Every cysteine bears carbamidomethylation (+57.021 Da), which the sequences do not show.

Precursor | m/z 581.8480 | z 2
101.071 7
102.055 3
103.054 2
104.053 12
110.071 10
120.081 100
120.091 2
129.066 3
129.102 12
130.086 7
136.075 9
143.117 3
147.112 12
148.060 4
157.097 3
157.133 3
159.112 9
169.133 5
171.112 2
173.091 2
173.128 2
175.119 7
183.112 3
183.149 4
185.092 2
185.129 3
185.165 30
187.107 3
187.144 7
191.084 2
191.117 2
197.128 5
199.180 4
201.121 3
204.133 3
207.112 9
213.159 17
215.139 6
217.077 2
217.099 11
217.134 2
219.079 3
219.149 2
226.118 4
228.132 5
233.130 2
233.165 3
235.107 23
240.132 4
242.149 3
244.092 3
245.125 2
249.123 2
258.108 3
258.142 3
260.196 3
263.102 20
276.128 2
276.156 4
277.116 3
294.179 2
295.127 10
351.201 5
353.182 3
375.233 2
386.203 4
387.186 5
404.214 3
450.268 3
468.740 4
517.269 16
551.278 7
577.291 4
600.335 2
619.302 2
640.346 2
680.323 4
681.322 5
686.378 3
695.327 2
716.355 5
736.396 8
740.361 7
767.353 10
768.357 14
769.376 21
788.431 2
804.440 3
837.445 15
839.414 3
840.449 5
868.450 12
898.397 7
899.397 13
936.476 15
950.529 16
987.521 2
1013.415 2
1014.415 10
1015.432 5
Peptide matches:
1. VIITGTQVFGK (secure)
Formula: C54H91N13O15 | Calculated monoisotopic mass: 1161.6758 Da | Explained intensity: 35% | Bonds covered: 7 of 10 | Neutral mass: 1161.681 Da | Termini: one end was not made by the enzyme
Explained peaks:
147.112: y1
204.133: y2
351.201: y3
450.268: y4
736.396: y7
837.445: y8
950.529: y9
213.159: b2
129.102: y1-H2O
130.086: y1-NH3
187.107: y2-NH3
185.165: a2
386.203: int. GTQV
101.071: imm Q
120.081: imm F

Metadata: Protein digestion was performed with trypsin. Dissociation method: HCD.